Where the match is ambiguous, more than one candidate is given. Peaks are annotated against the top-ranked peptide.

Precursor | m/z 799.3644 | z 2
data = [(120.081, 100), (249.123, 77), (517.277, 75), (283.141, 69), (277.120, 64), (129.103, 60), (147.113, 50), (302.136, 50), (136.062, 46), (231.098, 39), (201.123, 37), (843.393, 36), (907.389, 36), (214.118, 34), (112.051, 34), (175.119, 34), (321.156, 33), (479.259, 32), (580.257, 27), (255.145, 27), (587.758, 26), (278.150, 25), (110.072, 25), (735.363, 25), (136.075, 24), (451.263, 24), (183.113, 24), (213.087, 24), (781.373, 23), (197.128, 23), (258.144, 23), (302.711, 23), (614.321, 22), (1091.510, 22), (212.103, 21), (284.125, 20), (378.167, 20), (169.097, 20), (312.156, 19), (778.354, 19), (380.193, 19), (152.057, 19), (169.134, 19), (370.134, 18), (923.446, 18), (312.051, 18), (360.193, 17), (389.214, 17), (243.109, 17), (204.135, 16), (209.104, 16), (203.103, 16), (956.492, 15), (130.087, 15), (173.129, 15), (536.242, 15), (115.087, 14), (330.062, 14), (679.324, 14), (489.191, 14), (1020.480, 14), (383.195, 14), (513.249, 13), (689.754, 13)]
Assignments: 147.113: y1, 389.214: y3, 536.242: y4, 778.354: y6, 907.389: y7, 1020.480: y8, 1091.510: y9, 277.120: b2, 378.167: b3, 129.103: y1-H2O, 130.087: y1-NH3, 258.144: y2-NH3, 843.393: y7-CH4SO, 489.191: b4-H2O, 249.123: a2, 284.125: TEA-H2O internal, 302.136: TEA internal, 120.081: Imm-F
Best candidate: FETEAIENQM[Oxidation]NQK (99%)
Chemical formula: C66H104N18O26S
Precursor mass error: +3.3 ppm
Explained intensity: 36%
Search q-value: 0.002
Measured neutral mass: 1596.714 Da
Order not shown by the fragments: F1-E2, N8-Q9, N11-Q12

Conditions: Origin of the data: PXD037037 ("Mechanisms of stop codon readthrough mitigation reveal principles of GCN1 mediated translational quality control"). Species in the dataset: Caenorhabditis elegans and Homo sapiens. Proteolytic enzyme: trypsin. The spectra come from Q Exactive HF, and fragmentation was by HCD.